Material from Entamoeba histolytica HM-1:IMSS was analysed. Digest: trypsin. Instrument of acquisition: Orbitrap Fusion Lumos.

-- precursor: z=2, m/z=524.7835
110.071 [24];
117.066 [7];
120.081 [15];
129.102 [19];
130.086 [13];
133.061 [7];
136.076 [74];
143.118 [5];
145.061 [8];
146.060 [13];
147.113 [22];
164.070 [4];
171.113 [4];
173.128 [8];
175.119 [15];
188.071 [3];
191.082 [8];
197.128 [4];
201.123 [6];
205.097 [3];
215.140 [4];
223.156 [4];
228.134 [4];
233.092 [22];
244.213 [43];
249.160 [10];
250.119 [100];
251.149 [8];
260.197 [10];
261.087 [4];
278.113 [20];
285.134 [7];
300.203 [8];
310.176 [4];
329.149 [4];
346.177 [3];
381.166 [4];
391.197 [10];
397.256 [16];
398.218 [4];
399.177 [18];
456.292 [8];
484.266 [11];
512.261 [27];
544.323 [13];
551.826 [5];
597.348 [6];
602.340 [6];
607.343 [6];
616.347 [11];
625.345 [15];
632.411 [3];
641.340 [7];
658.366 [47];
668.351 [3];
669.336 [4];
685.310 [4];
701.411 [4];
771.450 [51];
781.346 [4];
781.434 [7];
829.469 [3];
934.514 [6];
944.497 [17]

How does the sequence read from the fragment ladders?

The precursor has m/z 524.7835 and charge 2+, which gives a neutral mass of 1047.552 Da.

The y-ion series, read from the C-terminus, with a start of 19.018 (water plus a proton):
y1 147.113: +128.095 = K
y2 260.197: +113.084 = L/I
y3 397.256: +137.059 = H
y4 544.323: +147.067 = F
y5 658.366: +114.043 = N
y6 771.450: +113.084 = L/I
y7 934.514: +163.064 = Y
The last y ion falls 114.05 short of MH+, which corresponds to N

Reading from the N-terminal end, the b series starts at a proton (1.007):
b2 278.113: +277.106 = a gap consistent with N + Y
b3 391.197: +113.084 = L/I

The spectrum matches NYINFHIK, whose calculated mass is 1047.550 Da. The ladders do not distinguish L from I.

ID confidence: confident
Peak annotations: y1 at 147.11, y2 at 260.20, y3 at 397.26, y4 at 544.32, y5 at 658.37, y6 at 771.45, y7 at 934.51, b2 at 278.11, b3 at 391.20, y1-H2O at 129.10, y1-NH3 at 130.09, y5-NH3 at 641.34, b2-NH3 at 261.09, a2 at 250.12, HI-CO internal at 223.16, IN internal at 228.13, HI internal at 251.15, FH internal at 285.13, FHI internal at 398.22, NFH internal at 399.18, INFH internal at 512.26, imm(H) at 110.07, imm(F) at 120.08, imm(Y) at 136.08